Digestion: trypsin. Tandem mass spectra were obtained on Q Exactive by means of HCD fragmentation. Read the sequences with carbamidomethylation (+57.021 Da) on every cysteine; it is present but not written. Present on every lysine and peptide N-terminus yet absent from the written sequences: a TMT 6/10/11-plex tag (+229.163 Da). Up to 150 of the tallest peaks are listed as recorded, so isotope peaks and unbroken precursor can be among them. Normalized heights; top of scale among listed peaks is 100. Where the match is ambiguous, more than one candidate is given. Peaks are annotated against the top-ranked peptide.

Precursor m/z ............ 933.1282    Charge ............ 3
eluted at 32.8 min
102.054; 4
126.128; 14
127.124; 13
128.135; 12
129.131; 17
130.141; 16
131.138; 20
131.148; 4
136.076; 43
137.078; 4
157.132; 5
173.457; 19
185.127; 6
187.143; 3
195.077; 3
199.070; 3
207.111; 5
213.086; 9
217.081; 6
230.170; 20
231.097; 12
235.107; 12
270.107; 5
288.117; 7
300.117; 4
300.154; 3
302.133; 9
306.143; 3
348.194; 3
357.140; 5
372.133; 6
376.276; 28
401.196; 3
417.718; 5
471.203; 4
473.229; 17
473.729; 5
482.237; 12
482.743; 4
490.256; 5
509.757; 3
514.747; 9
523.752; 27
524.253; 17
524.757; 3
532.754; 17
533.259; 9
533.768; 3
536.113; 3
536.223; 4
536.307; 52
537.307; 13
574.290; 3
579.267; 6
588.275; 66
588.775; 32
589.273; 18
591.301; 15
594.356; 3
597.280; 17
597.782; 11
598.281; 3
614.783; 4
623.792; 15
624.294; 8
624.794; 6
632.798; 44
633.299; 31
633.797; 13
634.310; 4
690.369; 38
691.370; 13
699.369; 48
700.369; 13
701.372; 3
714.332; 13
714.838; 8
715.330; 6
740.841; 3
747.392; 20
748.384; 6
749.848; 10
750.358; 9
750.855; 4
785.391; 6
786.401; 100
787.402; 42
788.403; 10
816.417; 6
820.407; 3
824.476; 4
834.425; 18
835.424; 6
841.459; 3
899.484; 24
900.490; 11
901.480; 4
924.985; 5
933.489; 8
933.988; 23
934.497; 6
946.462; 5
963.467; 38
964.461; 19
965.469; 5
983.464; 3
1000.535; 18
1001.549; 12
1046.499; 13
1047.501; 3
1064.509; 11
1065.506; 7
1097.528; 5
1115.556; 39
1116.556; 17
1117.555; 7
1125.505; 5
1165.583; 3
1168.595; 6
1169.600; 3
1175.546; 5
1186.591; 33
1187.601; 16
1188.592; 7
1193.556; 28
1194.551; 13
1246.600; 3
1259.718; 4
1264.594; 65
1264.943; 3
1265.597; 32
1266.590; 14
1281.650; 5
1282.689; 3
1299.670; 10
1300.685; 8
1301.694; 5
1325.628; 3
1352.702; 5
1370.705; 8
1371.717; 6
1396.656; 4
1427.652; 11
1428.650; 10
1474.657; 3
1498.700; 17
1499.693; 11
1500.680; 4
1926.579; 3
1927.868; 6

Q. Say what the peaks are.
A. 376.28 [y1] | 536.31 [y2] | 699.37 [y3] | 786.40 [y4] | 899.48 [y5] | 1000.54 [y6] | 1115.56 [y7] | 1186.59 [y8] | 1299.67 [y9] | 1370.71 [y10] | 490.26 [b2] | 591.30 [b3] | 690.37 [b4] | 747.39 [b5] | 834.43 [b6] | 963.47 [b7] | 1064.51 [b8] | 1193.56 [b9] | 1264.59 [b10] | 1427.65 [b11] | 1498.70 [b12] | 1168.60 [y8-H2O] | 1352.70 [y10-H2O] | 816.42 [b6-H2O] | 1046.50 [b8-H2O] | 1175.55 [b9-H2O] | 157.13 [internal-AI-CO] | 185.13 [internal-AI] | 199.07 [internal-SE-H2O] | 207.11 [internal-AY-CO] | 213.09 [internal-ET-H2O] | 217.08 [internal-SE] | 231.10 [internal-ET] | 235.11 [internal-AY] | 270.11 [internal-ADT-H2O] | 288.12 [internal-ADT] | 300.15 [internal-IAD] | 302.13 [internal-TEA] | 306.14 [internal-AYA] | 348.19 [internal-YAI] | 102.05 [imm. E] | 136.08 [imm. Y] | 230.17 [tag ion] | 126.13 [reporter ion] | 127.12 [reporter ion] | 128.14 [reporter ion] | 129.13 [reporter ion] | 130.14 [reporter ion] | 131.14 [reporter ion] | 131.15 [reporter ion] | 137.08 [imm. Y M+1] | 537.31 [y2 M+1] | 691.37 [b4 M+1] | 700.37 [y3 M+1] | 701.37 [y3 M+2] | 787.40 [y4 M+1] | 788.40 [y4 M+2] | 835.42 [b6 M+1] | 900.49 [y5 M+1] | 1047.50 [b8-H2O M+1] | 1065.51 [b8 M+1] | 1116.56 [y7 M+1] | 1117.56 [y7 M+2] | 1169.60 [y8-H2O M+1] | 1187.60 [y8 M+1] | 1194.55 [b9 M+1] | 1265.60 [b10 M+1] | 1266.59 [b10 M+2] | 1300.69 [y9 M+1] | 1301.69 [y9 M+2] | 1371.72 [y10 M+1] | 1428.65 [b11 M+1] | 1499.69 [b12 M+1]

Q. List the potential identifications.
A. METVGSETEAYAIADTISYCK (confidence 99%)

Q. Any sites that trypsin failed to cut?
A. Missed sites: 0.

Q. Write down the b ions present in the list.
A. b2, b3, b4, b5, b6, b7, b8, b9, b10, b11 and b12.

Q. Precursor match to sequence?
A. The error is +0.9 ppm relative to the theoretical m/z of 933.1274.

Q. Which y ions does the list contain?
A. y1, y2, y3, y4, y5, y6, y7, y8, y9 and y10.